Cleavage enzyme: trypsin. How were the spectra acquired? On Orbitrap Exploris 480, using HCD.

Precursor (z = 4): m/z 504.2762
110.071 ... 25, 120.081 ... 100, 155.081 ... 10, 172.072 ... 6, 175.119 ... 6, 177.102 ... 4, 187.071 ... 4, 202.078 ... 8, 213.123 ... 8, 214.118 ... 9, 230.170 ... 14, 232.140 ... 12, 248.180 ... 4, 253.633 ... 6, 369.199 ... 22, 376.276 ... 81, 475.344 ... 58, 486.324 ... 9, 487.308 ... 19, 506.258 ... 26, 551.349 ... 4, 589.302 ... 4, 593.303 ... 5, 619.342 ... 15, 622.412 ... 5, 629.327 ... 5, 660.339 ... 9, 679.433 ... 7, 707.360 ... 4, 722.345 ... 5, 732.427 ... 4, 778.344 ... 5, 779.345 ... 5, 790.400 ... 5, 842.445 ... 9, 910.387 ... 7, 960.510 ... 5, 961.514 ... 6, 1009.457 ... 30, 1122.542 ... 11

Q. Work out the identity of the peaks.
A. 110.071 = immonium H, 120.081 = immonium F, 172.072 = int(NG), 187.071 = int(GE), 214.118 = b2, 230.170 = tag ion, 376.276 = y1, 475.344 = y2, 593.303 = b5, 622.412 = y3, 679.433 = y4, 722.345 = b6, 1009.457 = b9, 1122.542 = b10

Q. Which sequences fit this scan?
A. {"VNELHETGEIVNGFVK[TMT6plex]": "confident"}

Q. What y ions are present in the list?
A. y1, y2, y3 and y4.

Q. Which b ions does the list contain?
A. b2, b5, b6, b9 and b10.